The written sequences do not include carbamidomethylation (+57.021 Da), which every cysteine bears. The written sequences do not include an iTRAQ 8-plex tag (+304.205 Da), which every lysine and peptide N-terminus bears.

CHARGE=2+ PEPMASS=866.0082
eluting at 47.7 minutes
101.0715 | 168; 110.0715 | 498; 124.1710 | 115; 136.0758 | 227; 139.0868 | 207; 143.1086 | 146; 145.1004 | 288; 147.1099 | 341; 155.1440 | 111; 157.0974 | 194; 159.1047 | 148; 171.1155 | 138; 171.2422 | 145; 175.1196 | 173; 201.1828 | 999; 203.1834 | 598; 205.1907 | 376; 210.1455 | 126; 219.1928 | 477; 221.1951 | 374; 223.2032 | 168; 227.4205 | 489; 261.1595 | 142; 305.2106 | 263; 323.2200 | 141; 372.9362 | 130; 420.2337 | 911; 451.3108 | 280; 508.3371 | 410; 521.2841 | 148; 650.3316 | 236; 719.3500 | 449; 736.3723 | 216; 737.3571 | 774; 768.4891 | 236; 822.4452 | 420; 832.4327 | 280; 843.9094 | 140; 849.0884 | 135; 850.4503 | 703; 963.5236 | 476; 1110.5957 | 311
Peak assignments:
  420.23 b1
  737.36 b4
  850.45 b5
  963.52 b6
  719.35 b4-18
  822.45 a5
  508.34 y2
  1110.60 b7
  451.31 y1
  832.43 b5-18
  305.21 whole tag
  650.33 b3
  768.49 y4
  521.28 b2
Suggested sequence: DTQ(deam)SIIFLGK (confidence 0.99)
Mods: deamidation on Q3; Molecular formula: C65[13C]14H131N17[15N]2O23; Theoretical neutral mass: 1730.0076 Da; Precursor mass error: -3.3 ppm; Matched intensity: 44%; Bonds covered: 9 of 9; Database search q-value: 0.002

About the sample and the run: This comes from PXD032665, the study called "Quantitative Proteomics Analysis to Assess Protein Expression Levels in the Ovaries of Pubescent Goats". The material is from Capra hircus. Sample details: strain: Anhui white goat; material: ovary; itraq mix: prepubertal and pubertal ovaries. Cleaved with trypsin. Instrument used: Q Exactive HF.